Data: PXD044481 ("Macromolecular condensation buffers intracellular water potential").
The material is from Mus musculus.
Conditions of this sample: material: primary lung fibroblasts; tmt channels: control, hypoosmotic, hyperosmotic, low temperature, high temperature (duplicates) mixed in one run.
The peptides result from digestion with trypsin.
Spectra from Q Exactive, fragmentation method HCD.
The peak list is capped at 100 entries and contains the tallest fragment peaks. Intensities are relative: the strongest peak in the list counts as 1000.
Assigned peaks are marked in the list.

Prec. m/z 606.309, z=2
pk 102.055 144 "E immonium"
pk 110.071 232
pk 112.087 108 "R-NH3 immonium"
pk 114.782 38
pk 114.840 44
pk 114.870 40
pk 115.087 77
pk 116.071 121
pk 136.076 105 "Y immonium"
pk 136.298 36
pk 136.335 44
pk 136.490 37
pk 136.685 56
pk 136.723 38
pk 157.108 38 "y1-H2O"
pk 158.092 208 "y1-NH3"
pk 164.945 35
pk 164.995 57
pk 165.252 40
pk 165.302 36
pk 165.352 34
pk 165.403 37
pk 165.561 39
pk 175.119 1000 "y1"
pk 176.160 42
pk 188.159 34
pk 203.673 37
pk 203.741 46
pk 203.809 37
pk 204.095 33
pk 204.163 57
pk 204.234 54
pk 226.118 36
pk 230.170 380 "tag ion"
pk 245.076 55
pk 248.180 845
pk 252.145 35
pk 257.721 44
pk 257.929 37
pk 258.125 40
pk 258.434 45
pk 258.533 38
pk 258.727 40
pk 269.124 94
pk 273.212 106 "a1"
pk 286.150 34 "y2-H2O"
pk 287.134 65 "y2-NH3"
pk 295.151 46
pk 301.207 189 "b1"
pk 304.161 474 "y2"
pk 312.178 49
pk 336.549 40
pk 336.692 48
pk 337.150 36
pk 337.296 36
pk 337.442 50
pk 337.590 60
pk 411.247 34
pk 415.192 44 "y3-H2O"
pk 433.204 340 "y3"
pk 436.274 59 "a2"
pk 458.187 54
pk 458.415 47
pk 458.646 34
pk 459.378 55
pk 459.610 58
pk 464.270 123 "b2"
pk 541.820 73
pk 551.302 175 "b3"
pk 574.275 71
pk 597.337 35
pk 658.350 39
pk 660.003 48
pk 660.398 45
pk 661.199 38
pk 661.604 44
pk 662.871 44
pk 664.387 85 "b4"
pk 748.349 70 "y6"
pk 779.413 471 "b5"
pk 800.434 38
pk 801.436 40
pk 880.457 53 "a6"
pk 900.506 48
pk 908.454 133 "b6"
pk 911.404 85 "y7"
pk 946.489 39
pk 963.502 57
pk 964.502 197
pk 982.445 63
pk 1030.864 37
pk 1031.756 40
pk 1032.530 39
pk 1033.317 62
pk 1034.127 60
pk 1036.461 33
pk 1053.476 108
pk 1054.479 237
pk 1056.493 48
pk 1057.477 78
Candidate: [+229.1629]-AYSLDEER
How sure: 99%
Modifications: a TMT 6/10/11-plex tag on the N-terminus
Calculated mass: 1210.6033 Da
Observed mass: 1210.603 Da